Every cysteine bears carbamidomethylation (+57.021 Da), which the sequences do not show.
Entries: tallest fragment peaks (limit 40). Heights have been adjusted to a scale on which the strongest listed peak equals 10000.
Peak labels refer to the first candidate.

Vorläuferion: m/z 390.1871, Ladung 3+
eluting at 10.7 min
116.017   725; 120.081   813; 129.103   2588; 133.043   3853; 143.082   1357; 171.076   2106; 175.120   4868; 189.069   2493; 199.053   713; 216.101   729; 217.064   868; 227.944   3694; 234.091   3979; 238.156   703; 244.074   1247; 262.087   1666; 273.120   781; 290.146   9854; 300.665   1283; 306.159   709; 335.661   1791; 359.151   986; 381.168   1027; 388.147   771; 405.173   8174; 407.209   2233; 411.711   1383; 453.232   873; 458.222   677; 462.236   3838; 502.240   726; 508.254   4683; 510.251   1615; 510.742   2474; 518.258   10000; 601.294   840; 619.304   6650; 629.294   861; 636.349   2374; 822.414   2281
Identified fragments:
- y1 +R, 175.120
- y2 +M, 306.159
- y3 +T, 407.209
- y4 +T, 508.254
- y5 +K, 636.349
- y7 +GE, 822.414
- y7^2, 411.711
- y8^2 +T, 462.236
- y8-18^2, 453.232
- y9-18^2, 510.251
- y9-17^2, 510.742
- int NTG, 273.120
Peptide: MNTGEKTTMR, probability 0.99
Modified residues: none
Elemental formula: C45H81N15O17S2
Matched intensity: 28%
Bond coverage: 7 of 9

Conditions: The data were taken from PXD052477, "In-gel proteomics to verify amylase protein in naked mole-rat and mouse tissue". Species in the dataset: Mus musculus and Heterocephalus glaber. Conditions of this sample: extract: in-gel tryptic digest. Cleaved with trypsin. Which instrument and fragmentation? Orbitrap Exploris 480 and HCD.